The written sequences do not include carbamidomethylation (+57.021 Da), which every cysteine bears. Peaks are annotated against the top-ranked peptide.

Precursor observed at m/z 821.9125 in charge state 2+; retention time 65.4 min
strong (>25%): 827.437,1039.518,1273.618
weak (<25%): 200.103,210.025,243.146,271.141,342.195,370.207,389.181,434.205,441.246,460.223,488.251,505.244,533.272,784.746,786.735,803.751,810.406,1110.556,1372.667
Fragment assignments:
| m/z | ion |
|---|---|
| 827.437 | y(8) |
| 1039.518 | y(10) |
| 1110.556 | y(11) |
| 1273.618 | y(12) |
| 200.103 | b(3) |
| 271.141 | b(4) |
| 370.207 | b(5) |
| 533.272 | b(6) |
| 810.406 | y(8)-NH3 |
| 243.146 | a(4) |
Match: GAAAVYAPDPNAGALER
Posterior probability: 90%
Formula: C71H111N21O24
Precursor mass error: -0.4 ppm
Bond coverage: 6 of 16
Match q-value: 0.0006
Neutral mass: 1641.810 Da
Residues the ladder does not order: G1-A3, P8-D9, P10-R17

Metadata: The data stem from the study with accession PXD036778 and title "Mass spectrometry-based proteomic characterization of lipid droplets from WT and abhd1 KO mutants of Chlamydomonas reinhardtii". In terms of species, the sample is from Chlamydomonas reinhardtii. The proteins had been digested by trypsin. The peptides were measured on Q Exactive HF.